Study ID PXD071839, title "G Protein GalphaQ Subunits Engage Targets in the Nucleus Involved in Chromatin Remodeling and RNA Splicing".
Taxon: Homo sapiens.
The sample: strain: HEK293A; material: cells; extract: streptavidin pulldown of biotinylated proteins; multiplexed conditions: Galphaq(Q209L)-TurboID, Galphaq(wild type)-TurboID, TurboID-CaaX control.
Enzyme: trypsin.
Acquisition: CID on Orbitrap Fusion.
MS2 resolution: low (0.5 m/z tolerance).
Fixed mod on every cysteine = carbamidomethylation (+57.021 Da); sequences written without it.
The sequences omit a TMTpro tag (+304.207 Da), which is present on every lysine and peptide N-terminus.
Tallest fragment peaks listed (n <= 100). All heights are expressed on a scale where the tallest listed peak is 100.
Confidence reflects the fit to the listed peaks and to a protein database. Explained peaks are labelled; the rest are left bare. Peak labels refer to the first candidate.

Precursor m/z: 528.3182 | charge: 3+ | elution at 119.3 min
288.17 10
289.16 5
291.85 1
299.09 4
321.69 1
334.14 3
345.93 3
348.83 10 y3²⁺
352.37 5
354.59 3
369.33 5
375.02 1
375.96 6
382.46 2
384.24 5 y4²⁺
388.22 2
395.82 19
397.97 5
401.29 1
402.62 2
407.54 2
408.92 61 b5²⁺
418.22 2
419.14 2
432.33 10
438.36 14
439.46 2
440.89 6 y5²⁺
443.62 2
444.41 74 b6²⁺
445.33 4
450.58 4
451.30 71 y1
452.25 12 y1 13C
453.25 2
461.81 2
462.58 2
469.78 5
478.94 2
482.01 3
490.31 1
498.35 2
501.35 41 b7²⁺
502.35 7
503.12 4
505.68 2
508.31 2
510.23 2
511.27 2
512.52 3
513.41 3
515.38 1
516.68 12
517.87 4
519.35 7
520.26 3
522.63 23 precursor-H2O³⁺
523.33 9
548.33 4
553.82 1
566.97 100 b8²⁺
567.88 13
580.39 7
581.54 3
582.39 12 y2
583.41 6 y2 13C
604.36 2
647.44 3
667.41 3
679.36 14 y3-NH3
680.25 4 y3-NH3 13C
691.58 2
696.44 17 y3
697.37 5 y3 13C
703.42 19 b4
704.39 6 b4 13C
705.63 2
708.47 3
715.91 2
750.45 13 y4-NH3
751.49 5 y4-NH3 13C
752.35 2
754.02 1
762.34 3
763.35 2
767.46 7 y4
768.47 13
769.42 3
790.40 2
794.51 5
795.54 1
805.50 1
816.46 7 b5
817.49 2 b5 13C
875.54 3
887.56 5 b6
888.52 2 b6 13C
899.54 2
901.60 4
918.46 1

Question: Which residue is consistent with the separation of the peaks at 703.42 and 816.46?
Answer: The gap equals 113.04 and corresponds to leucine or isoleucine (L/I), which has a residue mass of 113.08.

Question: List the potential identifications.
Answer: EVAVLANMK
Posterior probability: 0.99

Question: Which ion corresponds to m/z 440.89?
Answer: The peak at m/z 440.89 belongs to y5²⁺, i.e. the last 5 residues (LANMK), charge 2+.

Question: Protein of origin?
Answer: Serine/threonine-protein kinase Nek1 (NEK1, Q96PY6), residues 51 to 59.

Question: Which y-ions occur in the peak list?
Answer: y1, y2, y3, y4 and y5.